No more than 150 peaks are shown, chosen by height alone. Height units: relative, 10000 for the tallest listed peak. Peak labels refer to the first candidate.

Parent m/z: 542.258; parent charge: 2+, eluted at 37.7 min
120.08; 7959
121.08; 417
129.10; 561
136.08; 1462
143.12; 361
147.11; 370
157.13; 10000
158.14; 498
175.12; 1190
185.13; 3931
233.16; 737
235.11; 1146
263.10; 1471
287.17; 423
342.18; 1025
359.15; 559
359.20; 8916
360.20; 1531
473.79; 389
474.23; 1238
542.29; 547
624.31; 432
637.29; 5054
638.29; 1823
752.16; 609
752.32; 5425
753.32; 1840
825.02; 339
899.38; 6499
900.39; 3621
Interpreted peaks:
175.12  y1 +R
359.20  y3 +PS
474.23  y4 +D
637.29  y5 +Y
752.32  y6 +D
899.38  y7 +F
185.13  b2 +AL
342.18  y3-NH3
157.13  a2
235.11  internal-FD-CO
263.10  internal-FD
120.08  imm. F
136.08  imm. Y
121.08  imm. F isotope
158.14  a2 isotope
360.20  y3 isotope
638.29  y5 isotope
753.32  y6 isotope
900.39  y7 isotope
Assignment: ALFDYDPSR, 0.99
Modifications: none
Chemical formula: C49H70N12O16
Calculated monoisotopic mass: 1082.5033 Da
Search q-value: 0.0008

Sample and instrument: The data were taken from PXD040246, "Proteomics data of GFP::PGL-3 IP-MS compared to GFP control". The sample was sourced from Caenorhabditis elegans. Experimental condition: material: embryos; treatment: heat stress (26 °C); extract: GFP-Trap immunoprecipitation. The protease used was trypsin. Spectra from Orbitrap Exploris 480, fragmentation method HCD.